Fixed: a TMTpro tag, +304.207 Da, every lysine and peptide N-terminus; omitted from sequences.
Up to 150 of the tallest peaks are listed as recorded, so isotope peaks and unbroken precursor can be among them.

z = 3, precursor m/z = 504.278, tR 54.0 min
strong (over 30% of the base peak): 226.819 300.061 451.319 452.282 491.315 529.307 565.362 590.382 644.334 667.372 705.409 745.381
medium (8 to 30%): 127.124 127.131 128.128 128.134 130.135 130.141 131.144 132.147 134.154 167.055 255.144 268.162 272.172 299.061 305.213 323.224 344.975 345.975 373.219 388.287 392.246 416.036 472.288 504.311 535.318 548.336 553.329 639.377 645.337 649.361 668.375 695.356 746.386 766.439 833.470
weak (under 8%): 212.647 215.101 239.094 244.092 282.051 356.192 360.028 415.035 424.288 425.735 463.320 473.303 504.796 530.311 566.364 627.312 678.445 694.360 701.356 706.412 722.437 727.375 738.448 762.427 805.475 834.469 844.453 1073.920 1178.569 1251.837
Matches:
  FTNVTN(deam)GVTPR [99%]
Modified residues: deamidation on N6 | Chemical formula: C60[13C]7H108N16[15N]2O21 | Order not shown by the fragments: P10-R11
Ion assignments:
m/z 127.124: reporter
m/z 127.131: reporter
m/z 128.128: reporter
m/z 128.134: reporter
m/z 130.135: reporter
m/z 130.141: reporter
m/z 131.144: reporter
m/z 132.147: reporter
m/z 134.154: reporter
m/z 255.144: y2-NH3
m/z 272.172: y2
m/z 305.213: intact tag
m/z 356.192: y3-NH3
m/z 373.219: y3
m/z 424.288: a1
m/z 452.282: b1
m/z 472.288: y4
m/z 529.307: y5
m/z 530.311: y5 M+1
m/z 535.318: b2-H2O
m/z 553.329: b2
m/z 627.312: y6-NH3
m/z 639.377: a3
m/z 644.334: y6
m/z 645.337: y6 M+1
m/z 649.361: b3-H2O
m/z 667.372: b3
m/z 668.375: b3 M+1
m/z 727.375: y7-H2O
m/z 738.448: a4
m/z 745.381: y7
m/z 746.386: y7 M+1
m/z 766.439: b4
m/z 844.453: y8

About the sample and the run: Digested with trypsin. The instrument in this experiment was Orbitrap Fusion Lumos.